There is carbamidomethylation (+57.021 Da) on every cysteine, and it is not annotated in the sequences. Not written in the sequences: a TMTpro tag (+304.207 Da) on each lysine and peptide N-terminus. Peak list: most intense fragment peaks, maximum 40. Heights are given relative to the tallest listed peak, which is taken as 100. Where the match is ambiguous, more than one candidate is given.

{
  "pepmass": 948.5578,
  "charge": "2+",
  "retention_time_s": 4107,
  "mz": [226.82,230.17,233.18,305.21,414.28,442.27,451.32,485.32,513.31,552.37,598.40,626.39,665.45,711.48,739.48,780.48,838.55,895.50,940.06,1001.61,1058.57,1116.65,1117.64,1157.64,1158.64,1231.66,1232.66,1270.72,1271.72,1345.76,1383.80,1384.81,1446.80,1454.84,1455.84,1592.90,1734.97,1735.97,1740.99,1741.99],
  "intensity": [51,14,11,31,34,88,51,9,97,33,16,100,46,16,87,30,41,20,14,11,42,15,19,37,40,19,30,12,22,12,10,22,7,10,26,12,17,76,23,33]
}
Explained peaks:
y1: 451.32
y2: 552.37
y3: 665.45
y4: 780.48
y5: 895.50
y6: 1058.57
y7: 1157.64
y8: 1270.72
y9: 1383.80
y10: 1454.84
b1: 442.27
b2: 513.31
b3: 626.39
b4: 739.48
b5: 838.55
b6: 1001.61
b7: 1116.65
b8: 1231.66
a1: 414.28
a2: 485.32
a3: 598.40
a4: 711.48
whole tag: 305.21
b7 iso1: 1117.64
y7 iso1: 1158.64
ID: HALIVYDDLTK [0.99]
Modifications: only the fixed ones
Molecular formula: C75[13C]14H144N16[15N]4O24
Calculated monoisotopic mass: 1895.1013 Da
Precursor error: -0.2 ppm
Share of listed intensity explained: 71%
Bond coverage: 10 of 10
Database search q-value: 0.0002
Taxon: Bdellovibrio bacteriovorus
Measured neutral mass: 1895.101 Da

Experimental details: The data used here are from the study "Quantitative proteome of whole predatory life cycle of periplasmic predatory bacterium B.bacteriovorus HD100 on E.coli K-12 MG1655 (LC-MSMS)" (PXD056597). This one is from Bdellovibrio bacteriovorus HD100. Experimental condition: strain: HD100 and K-12 MG1655; material: cell pellet; genotype: wild type; medium: Ca/HEPES buffer. The protease used was trypsin. Measured on Orbitrap Fusion Lumos.